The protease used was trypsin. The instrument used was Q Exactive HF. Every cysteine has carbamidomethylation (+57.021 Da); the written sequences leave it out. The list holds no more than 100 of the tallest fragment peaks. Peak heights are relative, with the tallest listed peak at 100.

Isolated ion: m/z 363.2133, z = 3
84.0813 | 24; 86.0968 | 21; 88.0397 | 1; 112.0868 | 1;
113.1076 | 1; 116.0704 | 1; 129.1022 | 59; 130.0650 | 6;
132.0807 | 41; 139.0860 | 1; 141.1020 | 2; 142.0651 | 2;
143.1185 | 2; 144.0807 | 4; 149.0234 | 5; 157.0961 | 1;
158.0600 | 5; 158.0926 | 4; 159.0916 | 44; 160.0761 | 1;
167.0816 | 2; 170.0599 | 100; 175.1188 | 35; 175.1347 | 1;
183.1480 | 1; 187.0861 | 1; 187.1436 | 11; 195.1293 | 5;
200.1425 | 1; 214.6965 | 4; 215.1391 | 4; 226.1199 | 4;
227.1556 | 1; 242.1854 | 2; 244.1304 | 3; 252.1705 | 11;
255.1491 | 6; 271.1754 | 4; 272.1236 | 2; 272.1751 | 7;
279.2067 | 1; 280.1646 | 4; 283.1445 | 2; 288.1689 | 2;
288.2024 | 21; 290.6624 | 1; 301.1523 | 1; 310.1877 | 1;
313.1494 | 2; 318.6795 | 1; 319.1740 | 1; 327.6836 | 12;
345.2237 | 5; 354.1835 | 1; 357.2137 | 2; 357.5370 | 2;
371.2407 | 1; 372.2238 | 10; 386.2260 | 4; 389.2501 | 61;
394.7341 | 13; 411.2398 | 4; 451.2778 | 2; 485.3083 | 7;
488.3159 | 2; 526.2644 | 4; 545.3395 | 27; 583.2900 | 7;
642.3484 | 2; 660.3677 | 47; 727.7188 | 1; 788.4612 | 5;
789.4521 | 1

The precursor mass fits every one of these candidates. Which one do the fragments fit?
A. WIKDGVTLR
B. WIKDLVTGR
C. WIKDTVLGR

It is A, WIKDGVTLR. Ion types: b and y; matched: 10 for A, 6 for B and 7 for C.

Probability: 0.99
Peak labels:
84.0813: Imm-K-NH3
86.0968: Imm-L/I
88.0397: Imm-D
112.0868: Imm-R-NH3
129.1022: internal-GV-CO
157.0961: internal-GV
158.0926: y1-NH3
159.0916: Imm-W
175.1188: y1
187.1436: internal-TL-CO
195.1293: y3^2
215.1391: internal-TL
242.1854: internal-IK
244.1304: internal-KD
271.1754: y2-NH3
272.1236: internal-DGV
272.1751: a2
288.2024: y2
301.1523: internal-KDG
357.2137: precursor-H2O^3
357.5370: precursor-NH3^3
371.2407: y3-H2O
372.2238: y3-NH3
389.2501: y3
394.7341: y7^2
411.2398: b3-NH3
451.2778: y8^2
488.3159: y4
526.2644: b4-NH3
545.3395: y5
583.2900: b5-NH3
660.3677: y6
788.4612: y7